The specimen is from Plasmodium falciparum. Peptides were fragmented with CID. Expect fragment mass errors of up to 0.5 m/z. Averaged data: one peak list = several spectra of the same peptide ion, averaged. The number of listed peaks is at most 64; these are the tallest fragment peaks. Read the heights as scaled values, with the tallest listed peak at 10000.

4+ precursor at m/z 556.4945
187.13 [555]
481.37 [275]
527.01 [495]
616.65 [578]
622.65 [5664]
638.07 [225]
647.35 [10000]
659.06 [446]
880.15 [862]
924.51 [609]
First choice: SVEEHNIDDKS[+79.9663]LRDEDNK, 50%; alternatively S[+79.9663]VEEHNIDDKSLRDEDNK, 10%
Identified fragments (first sequence): b2 at 187.13; b15+++ at 616.65; b16-H3PO4+++ at 622.65; y16-H3PO4+++ at 647.35